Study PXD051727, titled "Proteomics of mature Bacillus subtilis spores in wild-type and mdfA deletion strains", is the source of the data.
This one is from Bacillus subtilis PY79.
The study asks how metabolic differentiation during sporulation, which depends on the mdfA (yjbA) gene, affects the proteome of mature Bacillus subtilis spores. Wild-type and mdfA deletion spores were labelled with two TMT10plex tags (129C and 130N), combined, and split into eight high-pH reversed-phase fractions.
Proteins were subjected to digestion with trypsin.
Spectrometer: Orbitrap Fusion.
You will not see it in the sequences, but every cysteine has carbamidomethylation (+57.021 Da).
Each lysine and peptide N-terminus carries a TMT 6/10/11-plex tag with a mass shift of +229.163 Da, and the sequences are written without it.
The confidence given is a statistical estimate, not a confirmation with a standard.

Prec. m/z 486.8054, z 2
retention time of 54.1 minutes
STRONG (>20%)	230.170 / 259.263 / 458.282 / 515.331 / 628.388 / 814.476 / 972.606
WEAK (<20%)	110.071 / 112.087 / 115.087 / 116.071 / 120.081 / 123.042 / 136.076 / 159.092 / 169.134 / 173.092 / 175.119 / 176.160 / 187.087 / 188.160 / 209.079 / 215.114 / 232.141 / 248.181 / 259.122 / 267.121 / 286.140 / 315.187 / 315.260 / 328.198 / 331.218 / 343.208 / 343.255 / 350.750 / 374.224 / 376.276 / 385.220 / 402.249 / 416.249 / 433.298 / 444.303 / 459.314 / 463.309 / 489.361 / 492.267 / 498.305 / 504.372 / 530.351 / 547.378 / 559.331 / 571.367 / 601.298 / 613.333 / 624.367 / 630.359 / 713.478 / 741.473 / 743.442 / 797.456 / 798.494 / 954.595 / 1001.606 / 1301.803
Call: IDLGLGR [0.99]
Mods: only the fixed ones; Calculated mass: 971.5967 Da; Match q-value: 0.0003; Order taken from the database: none
Assignments:
m/z 175.119: y(1) +R
m/z 232.141: y(2) +G
m/z 402.249: y(4) +GL
m/z 515.331: y(5) +L
m/z 630.359: y(6) +D
m/z 343.255: b(1) +I
m/z 458.282: b(2) +D
m/z 571.367: b(3) +L
m/z 628.388: b(4) +G
m/z 741.473: b(5) +L
m/z 798.494: b(6) +G
m/z 215.114: y(2)-NH3
m/z 328.198: y(3)-NH3
m/z 385.220: y(4)-NH3
m/z 498.305: y(5)-NH3
m/z 613.333: y(6)-NH3
m/z 315.260: a(1)
m/z 713.478: a(5)
m/z 972.606: p
m/z 286.140: DLG internal
m/z 112.087: imm(R-NH3)
m/z 230.170: whole tag